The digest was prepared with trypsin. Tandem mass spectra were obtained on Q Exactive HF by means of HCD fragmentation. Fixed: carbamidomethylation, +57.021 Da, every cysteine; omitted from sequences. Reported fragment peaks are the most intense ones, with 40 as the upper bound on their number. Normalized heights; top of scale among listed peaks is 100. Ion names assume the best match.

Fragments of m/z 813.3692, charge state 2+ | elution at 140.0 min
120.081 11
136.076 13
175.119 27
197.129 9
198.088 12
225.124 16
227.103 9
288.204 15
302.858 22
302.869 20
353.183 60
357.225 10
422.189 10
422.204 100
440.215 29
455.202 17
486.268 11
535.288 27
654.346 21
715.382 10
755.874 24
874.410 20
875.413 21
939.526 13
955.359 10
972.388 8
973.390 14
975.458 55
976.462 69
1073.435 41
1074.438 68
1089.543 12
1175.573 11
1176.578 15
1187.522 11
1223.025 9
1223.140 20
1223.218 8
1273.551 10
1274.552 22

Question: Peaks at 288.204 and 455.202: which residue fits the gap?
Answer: Peak-to-peak difference 166.998; matches serine (S) with phosphorylation, residue mass 166.998.

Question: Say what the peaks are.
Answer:
ion	m/z
y1 +R	175.119
y2 +L	288.204
y3 +S(+79.97)	455.202
y7	972.388
y8 +T	1073.435
y10 +SL	1273.551
b2 +(-17.03)-QL	225.124
b3 +Q	353.183
b4 +S	440.215
b6 +LT	654.346
y3-98	357.225
y4-98	486.268
y7-98	874.410
y7-17	955.359
y8-98	975.458
y10-98	1175.573
b4-18	422.204
b5-18	535.288
a2	197.129
y7-98 iso1	875.413
y10-98 iso1	1176.578

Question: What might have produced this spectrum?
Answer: (-17.03)-QLQSLTCDLES(+79.97)LR (0.99)

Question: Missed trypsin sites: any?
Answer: No, none.